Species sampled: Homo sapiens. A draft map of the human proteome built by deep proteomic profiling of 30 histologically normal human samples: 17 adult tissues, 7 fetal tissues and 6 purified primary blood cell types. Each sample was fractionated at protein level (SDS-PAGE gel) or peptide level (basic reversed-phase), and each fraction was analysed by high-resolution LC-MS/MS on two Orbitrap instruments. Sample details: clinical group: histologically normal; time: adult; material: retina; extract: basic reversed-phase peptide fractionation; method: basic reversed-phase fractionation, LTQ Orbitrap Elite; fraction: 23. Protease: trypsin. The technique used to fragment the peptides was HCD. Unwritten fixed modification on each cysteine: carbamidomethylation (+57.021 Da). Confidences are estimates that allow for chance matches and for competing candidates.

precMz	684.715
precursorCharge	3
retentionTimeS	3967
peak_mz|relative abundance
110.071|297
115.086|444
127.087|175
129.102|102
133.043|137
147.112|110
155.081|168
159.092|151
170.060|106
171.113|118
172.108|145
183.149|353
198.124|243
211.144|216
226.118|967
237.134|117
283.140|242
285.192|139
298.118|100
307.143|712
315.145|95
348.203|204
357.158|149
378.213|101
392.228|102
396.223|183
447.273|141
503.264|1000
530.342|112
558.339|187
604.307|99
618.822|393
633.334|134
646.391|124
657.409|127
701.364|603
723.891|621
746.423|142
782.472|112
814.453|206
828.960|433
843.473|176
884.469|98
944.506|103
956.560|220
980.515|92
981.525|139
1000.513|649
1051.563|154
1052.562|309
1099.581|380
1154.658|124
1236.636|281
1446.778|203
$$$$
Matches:
1. LGPQPLPIHVGELPTPVCK, 99%
Mods: only the fixed ones; Elemental formula: C94H154N24O25S; Bonds covered: 12 of 18; Neutral mass: 2051.123 Da
Fragment ions: 110.07 [imm. H], 127.09 [int(GP-CO)], 129.10 [y1-H2O], 133.04 [imm. C(cam)], 147.11 [y1], 155.08 [int(GP)], 171.11 [b2], 183.15 [int(PL-CO)], 198.12 [int(PQ-CO)], 211.14 [int(PL)], 226.12 [int(PQ)], 237.13 [int(HV)], 283.14 [int(GPQ)], 307.14 [y2], 348.20 [int(PIH)], 357.16 [int(PVC)], 378.21 [b4-H2O], 396.22 [b4], 447.27 [int(PIHV)], 503.26 [y4], 558.34 [int(PLPIH)], 604.31 [y5], 618.82 [y11 2+], 633.33 [int(PIHVGE)], 646.39 [int(PQPLPI)], 657.41 [int(PLPIHV)], 701.36 [y6], 723.89 [y13 2+], 814.45 [y7], 828.96 [y15 2+], 884.47 [y16-NH3 2+], 944.51 [b18-H2O 2+], 1000.51 [y9], 1099.58 [y10], 1236.64 [y11], 1446.78 [y13]